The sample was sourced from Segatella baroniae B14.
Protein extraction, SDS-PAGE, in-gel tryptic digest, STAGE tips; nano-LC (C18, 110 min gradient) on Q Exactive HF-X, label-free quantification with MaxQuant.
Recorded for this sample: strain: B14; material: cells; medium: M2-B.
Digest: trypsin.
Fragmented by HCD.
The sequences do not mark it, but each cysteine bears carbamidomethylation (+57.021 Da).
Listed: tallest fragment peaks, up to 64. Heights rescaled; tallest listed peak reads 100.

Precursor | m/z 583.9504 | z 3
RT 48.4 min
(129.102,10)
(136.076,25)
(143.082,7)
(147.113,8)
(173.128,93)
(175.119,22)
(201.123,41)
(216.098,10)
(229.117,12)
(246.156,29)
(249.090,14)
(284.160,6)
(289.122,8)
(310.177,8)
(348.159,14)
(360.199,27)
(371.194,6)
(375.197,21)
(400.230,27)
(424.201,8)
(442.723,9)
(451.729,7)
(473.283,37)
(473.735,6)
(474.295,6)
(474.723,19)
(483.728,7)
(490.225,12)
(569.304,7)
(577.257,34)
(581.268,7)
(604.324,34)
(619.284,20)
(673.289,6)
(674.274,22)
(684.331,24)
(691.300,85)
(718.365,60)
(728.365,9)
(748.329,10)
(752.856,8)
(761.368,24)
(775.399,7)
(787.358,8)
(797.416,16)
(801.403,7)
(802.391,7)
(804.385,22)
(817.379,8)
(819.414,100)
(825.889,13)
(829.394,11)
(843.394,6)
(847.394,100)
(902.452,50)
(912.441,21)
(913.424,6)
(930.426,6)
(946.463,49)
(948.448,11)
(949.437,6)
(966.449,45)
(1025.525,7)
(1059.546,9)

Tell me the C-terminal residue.
Arginine [R].

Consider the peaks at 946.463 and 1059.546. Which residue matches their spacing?
Here the gap is 113.083, a match for leucine or isoleucine (L/I) with its residue mass of 113.084.

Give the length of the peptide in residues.
It contains 15 residues.

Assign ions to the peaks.
y1 +R	175.119
y2 +A	246.156
y3 +E	375.197
y4 +D	490.225
y5 +S	577.257
y6 +N	691.300
y7 +L	804.385
y13²⁺	761.368
y14²⁺ +E	825.889
b2 +VE	229.117
b5 +SRP	569.304
b7 +YD	847.394
b7²⁺	424.201
b8 +V	946.463
b8²⁺	473.735
b9 +L	1059.546
b13²⁺	752.856
y6-H2O	673.289
y6-NH3	674.274
y7-NH3	787.358
y14-NH3²⁺	817.379
a2	201.123
Y immonium	136.076

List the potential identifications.
VESRPYDVLNSDEAR
Certainty: very strong, 99%
Lower-ranked matches: n/a
Likely co-fragmented peptide: SIM[Oxidation]TNMLNAR (2+, m/z 583.79): b3 348.159, y3 360.199, y4 473.283, y5 604.324, y6 718.365, y7 819.414, y8 966.449